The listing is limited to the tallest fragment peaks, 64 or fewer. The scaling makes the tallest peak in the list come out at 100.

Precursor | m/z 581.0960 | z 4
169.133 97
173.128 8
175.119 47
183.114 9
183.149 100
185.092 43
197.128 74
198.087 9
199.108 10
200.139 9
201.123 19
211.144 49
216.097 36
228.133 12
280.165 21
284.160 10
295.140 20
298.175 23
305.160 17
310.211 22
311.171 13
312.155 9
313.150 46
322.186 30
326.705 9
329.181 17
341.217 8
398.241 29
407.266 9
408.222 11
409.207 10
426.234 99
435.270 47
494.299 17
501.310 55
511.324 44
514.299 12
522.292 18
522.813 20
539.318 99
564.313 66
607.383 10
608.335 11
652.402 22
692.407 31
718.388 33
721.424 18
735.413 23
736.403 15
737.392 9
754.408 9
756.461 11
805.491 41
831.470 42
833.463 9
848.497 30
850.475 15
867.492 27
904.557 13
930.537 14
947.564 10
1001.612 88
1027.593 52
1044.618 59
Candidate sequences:
* LPTNILSQISPLPVLK(carb)EIFR, probability 0.90
PTMs: carbamylation on K16
Theoretical neutral mass: 2320.3519 Da
Error: +1.3 ppm
Explained intensity: 81%
Fragment ions:
169.133 97 internal PV-CO
173.128 8 internal LS-CO
175.119 47 y1
183.114 9 internal LS-H2O
183.149 100 a2
185.092 43 internal SP
197.128 74 internal PV
198.087 9 internal TN-H2O
199.108 10 internal PT
200.139 9 internal NI-CO
201.123 19 internal LS
211.144 49 b2
216.097 36 internal TN
228.133 12 internal NI
280.165 21 internal ISP-H2O
284.160 10 n/a
295.140 20 internal PTN-H2O
298.175 23 internal ISP
305.160 17 y2-NH3
310.211 22 internal LPV
311.171 13 internal TNI-H2O
312.155 9 n/a
313.150 46 internal PTN
322.186 30 y2
326.705 9 n/a
329.181 17 internal TNI
341.217 8 internal NIL
398.241 29 a4
407.266 9 internal PLPV
408.222 11 b4-H2O
409.207 10 b4-NH3
426.234 99 b4
435.270 47 y3
494.299 17 n/a
501.310 55 n/a
511.324 44 a5
514.299 12 y8-NH3 2+
522.292 18 b5-NH3
522.813 20 y8 2+
539.318 99 b5
564.313 66 y4
607.383 10 n/a
608.335 11 n/a
652.402 22 b6
692.407 31 n/a
718.388 33 y5-NH3
721.424 18 b7-H2O
735.413 23 y5
736.403 15 n/a
737.392 9 n/a
754.408 9 n/a
756.461 11 n/a
805.491 41 n/a
831.470 42 y6-NH3
833.463 9 n/a
848.497 30 y6
850.475 15 n/a
867.492 27 b8
904.557 13 n/a
930.537 14 y7-NH3
947.564 10 y7
1001.612 88 n/a
1027.593 52 y8-NH3
1044.618 59 y8

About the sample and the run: Protease used: trypsin. Fragmentation method: HCD.